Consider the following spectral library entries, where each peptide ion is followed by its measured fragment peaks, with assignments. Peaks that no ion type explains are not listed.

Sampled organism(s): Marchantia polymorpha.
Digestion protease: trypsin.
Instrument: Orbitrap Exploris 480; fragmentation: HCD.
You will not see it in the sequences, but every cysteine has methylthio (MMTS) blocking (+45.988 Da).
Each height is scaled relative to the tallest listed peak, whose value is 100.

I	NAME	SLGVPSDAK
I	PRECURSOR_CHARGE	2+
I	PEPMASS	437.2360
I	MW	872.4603
#Peak m/z	relative abundance	Ion
129.102	13	y1-H2O+
130.086	2	y1-NH3+
147.113	4	y1+
157.097	2	internal-GV
171.112	1	internal-LG
173.128	100	a2+
185.092	2	internal-PS
200.139	2	y2-H2O+
201.123	27	b2+
218.150	15	y2+
258.144	27	b3+
259.134	2	y5++
282.108	3	internal-PSD-H2O
300.118	15	internal-PSD
315.166	1	y3-H2O+
333.177	6	y3+
371.155	13	internal-PSDA
402.198	2	y4-H2O+
420.208	6	y4+
499.249	9	y5-H2O+
517.261	72	y5+
616.329	3	y6+
673.350	26	y7+
Conf.: very strong, 99%

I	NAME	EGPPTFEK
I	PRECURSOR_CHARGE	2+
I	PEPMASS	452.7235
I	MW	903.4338
#Peak m/z	relative abundance	Ion
120.081	6	immonium F
127.086	10	internal-GP-CO
129.102	20	y1-H2O+
130.086	17	y1-NH3+
147.113	31	y1+
155.081	5	internal-GP
159.076	5	a2+
169.061	18	b2-H2O+
171.112	4	internal-PT-CO
181.097	5	internal-PT-H2O
187.071	4	b2+
199.107	5	internal-PT
221.128	5	internal-TF-CO
249.123	8	internal-TF
258.144	17	y2-H2O+
266.113	31	b3-H2O+
276.155	17	y2+
277.118	4	internal-FE
278.149	6	internal-PPT-H2O
296.159	3	internal-PPT
311.165	8	y5++
328.165	6	internal-PTF-H2O
346.176	4	internal-PTF
350.686	5	y6-H2O++
359.691	45	y6++
378.165	3	internal-TFE
423.223	25	y3+
443.228	2	internal-PPTF
464.212	3	b5-H2O+
475.218	13	internal-PTFE
506.260	5	y4-H2O+
524.271	35	y4+
572.271	8	internal-PPTFE
603.313	13	y5-H2O+
621.323	100	y5+
718.375	20	y6+
775.397	5	y7+
Conf.: very strong, 99%

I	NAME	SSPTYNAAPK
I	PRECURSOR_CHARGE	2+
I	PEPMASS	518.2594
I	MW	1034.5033
#Peak m/z	relative abundance	Ion
129.102	25	y1-H2O+
130.086	7	y1-NH3+
136.076	9	immonium Y
147.076	70	a2+
147.112	17	y1+
157.061	4	b2-H2O+
171.113	42	internal-PT-CO
175.071	33	b2+
181.097	10	internal-PT-H2O
186.087	5	internal-NA
199.107	28	internal-PT
226.155	18	y2-H2O+
244.165	100	y2+
257.124	6	internal-NAA
278.113	4	internal-YN
315.202	15	y3+
344.160	8	internal-PTY-H2O
349.150	13	internal-YNA
362.171	3	internal-PTY
379.161	5	internal-TYN
386.239	9	y4+
420.188	9	internal-YNAA
431.226	85	y8++
450.196	8	internal-TYNA
476.213	12	internal-PTYN
483.253	4	y5-NH3+
500.282	20	y5+
547.249	17	internal-PTYNA
618.287	17	internal-PTYNAA
663.345	65	y6+
746.383	5	y7-H2O+
764.392	94	y7+
843.439	4	y8-H2O+
861.445	39	y8+
Conf.: very strong, 99%

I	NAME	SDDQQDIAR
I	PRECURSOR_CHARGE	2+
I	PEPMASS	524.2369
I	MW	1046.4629
#Peak m/z	relative abundance	Ion
175.071	56	a2+
175.119	56	y1+
185.055	12	b2-H2O+
203.066	65	b2+
229.129	10	y2-NH3+
231.061	8	internal-DD
244.093	30	internal-DQ
246.155	72	y2+
292.661	5	y5-H2O++
300.081	11	b3-H2O+
318.093	30	b3+
356.690	16	y6-H2O++
359.239	64	y3+
414.694	5	y7-NH3++
428.140	8	b4-H2O+
446.150	7	b4+
457.241	9	y4-NH3+
474.266	81	y4+
585.297	23	y5-NH3+
602.324	100	y5+
713.356	48	y6-NH3+
730.382	42	y6+
828.382	10	y7-NH3+
845.409	69	y7+
960.435	13	y8+
Conf.: very strong, 99%